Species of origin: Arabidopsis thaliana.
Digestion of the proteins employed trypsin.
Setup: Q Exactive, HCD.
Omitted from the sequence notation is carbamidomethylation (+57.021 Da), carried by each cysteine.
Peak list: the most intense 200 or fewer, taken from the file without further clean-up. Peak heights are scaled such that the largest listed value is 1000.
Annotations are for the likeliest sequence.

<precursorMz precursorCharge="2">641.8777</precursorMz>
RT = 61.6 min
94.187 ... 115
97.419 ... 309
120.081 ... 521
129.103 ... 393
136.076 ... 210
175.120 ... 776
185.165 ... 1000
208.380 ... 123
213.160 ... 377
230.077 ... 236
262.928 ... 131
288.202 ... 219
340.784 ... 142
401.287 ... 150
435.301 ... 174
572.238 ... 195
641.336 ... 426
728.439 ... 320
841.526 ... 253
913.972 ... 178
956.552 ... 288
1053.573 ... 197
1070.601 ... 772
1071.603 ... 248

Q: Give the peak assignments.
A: 175.120 (y1); 185.165 (a2); 213.160 (b2); 230.077 (int(ND)); 288.202 (y2); 401.287 (y3); 728.439 (y6); 841.526 (y7); 956.552 (y8); 1053.573 (y9-NH3); 1070.601 (y9); 1071.603 (y9 isotope)

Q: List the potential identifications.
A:
- LVNDLNNVLLR (very high, 99%)